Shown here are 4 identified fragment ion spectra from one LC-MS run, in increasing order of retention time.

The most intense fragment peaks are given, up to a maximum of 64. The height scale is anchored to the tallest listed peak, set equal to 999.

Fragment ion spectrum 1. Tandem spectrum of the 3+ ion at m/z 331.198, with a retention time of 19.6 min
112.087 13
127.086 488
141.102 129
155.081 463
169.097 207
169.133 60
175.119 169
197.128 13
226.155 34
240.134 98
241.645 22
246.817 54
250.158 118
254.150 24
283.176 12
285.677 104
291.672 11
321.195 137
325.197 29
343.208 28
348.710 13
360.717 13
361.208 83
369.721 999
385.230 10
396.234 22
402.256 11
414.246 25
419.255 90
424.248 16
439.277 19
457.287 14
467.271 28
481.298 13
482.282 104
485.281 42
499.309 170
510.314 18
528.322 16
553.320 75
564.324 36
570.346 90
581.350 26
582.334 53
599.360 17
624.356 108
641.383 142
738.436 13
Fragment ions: y1 175.119 | y3 402.256 | y4 499.309 | y4++ 250.158 | y5 570.346 | y5++ 285.677 | y6 641.383 | y6++ 321.195 | y7 738.436 | y7++ 369.721 | y7+++ 246.817 | y8++ 419.255 | b2 155.081 | b3 254.150 | y3-NH3 385.230 | y4-H2O 481.298 | y4-NH3 482.282 | y4-NH3++ 241.645 | y5-NH3 553.320 | y6-NH3 624.356 | y7-NH3++ 361.208 | a2 127.086 | a3 226.155 | precursor-H2O+++ 325.197 | int(PA-CO) 141.102 | int(PA) 169.097 | int(PV-CO) 169.133 | int(PV) 197.128 | int(PAA) 240.134 | int(APAR) 396.234 | int(PAAPAR) 564.324 | imm R-NH3 112.087
Best match: GPVPAAPARR
Confidence in the match: confident

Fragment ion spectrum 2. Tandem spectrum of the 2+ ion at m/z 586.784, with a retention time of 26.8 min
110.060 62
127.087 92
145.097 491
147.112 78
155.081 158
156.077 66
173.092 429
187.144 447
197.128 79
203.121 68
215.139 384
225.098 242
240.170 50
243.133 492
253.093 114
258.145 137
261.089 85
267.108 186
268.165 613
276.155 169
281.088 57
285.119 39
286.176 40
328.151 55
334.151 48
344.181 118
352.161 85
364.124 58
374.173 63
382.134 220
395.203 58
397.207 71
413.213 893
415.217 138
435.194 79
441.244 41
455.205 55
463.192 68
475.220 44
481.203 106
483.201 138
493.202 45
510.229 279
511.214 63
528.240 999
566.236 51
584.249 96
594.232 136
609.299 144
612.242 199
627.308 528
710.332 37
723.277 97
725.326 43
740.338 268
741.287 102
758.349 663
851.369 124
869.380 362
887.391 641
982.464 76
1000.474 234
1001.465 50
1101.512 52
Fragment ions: y1 147.112 | y2 276.155 | y3 413.213 | y4 528.240 | y5 627.308 | y6 758.349 | y7 887.391 | y8 1000.474 | y9 1101.512 | b2 173.092 | b3 286.176 | b4 415.217 | y2-H2O 258.145 | y3-H2O 395.203 | y4-H2O 510.229 | y4-NH3 511.214 | y5-H2O 609.299 | y6-H2O 740.338 | y7-H2O 869.380 | y7-H2O++ 435.194 | y8-H2O 982.464 | b2-H2O 155.081 | b3-H2O 268.165 | b4-H2O 397.207 | a2 145.097 | int(TL-CO) 187.144 | int(TL-H2O) 197.128 | int(TL) 215.139 | int(N[Deamidated]H-CO) 225.098 | int(LE) 243.133 | int(N[Deamidated]H) 253.093 | int(EM) 261.089 | int(HE) 267.108 | int(TLE) 344.181 | int(VN[Deamidated]H) 352.161 | int(N[Deamidated]HE-H2O) 364.124 | int(LEM) 374.173 | int(N[Deamidated]HE) 382.134 | int(TLEM) 475.220 | int(VN[Deamidated]HE) 481.203 | int(MVN[Deamidated]H) 483.201
Best match: ATLEMVN[Deamidated]HEK
Confidence in the match: confident

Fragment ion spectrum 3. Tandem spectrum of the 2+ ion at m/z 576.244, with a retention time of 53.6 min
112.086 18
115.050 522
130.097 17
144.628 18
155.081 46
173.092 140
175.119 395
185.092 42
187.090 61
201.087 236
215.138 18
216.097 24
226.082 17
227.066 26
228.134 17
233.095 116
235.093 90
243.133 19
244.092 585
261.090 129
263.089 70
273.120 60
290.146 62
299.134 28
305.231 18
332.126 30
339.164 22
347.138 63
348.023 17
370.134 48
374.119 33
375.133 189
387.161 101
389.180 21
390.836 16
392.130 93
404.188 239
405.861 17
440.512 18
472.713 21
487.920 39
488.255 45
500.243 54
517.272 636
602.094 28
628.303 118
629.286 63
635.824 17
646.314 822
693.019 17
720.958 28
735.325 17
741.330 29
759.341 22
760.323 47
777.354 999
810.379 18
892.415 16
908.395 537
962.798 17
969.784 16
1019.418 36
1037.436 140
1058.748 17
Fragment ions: y1 175.119 | y2 290.146 | y3 404.188 | y4 517.272 | y5 646.314 | y6 777.354 | y6++ 389.180 | y7 908.395 | y8 1037.436 | b1 115.050 | b2 244.092 | b3 375.133 | y2-NH3 273.120 | y3-NH3 387.161 | y4-NH3 500.243 | y5-H2O 628.303 | y5-NH3 629.286 | y6-H2O 759.341 | y6-NH3 760.323 | y8-H2O 1019.418 | b2-H2O 226.082 | a2 216.097 | a3 347.138 | int(EL-CO) 215.138 | int(LN) 228.134 | int(EM-CO) 233.095 | int(MM-CO) 235.093 | int(EL) 243.133 | int(EM) 261.090 | int(MM) 263.089 | int(EMM-H2O) 374.119 | int(EMM) 392.130 | imm R-NH3 112.086
Best match: [Carbamyl]-AEMMELNDR
Confidence in the match: confident

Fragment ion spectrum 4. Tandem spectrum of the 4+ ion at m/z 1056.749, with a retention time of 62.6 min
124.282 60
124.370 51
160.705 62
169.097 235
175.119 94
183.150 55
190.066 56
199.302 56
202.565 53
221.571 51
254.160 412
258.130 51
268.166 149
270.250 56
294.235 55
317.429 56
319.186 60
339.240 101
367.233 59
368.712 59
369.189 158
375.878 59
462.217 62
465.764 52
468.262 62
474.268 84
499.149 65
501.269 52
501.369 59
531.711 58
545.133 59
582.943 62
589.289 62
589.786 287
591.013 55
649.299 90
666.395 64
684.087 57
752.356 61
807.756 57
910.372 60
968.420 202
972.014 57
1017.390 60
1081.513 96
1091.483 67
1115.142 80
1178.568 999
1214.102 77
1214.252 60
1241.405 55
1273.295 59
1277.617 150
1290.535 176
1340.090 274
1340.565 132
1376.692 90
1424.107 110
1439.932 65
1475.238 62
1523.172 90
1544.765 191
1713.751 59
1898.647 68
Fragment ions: y1 175.119 | y4 474.268 | y5 589.289 | y6 752.356 | y8 968.420 | y9 1081.513 | y10 1178.568 | y10++ 589.786 | y11 1277.617 | y12 1376.692 | y14 1544.765 | b2 254.160 | b3 369.189 | b25++ 1290.535 | b26++ 1340.090 | int(AP) 169.097 | int(APV) 268.166 | int(VPAV) 367.233
Best match: RPDGKQEQAPVEDAGPTGANEDDSDVPAVVPLSEYDAVER picked at isotope +1
Confidence in the match: fairly confident

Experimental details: The biological source of the sample is Homo sapiens. Experimental condition: clinical group: histologically normal; time: adult; material: spinal cord; extract: basic reversed-phase peptide fractionation; method: basic reversed-phase fractionation, LTQ Orbitrap Elite; fraction: 18. Peptides were produced with trypsin as the protease. Fragmentation was carried out by HCD.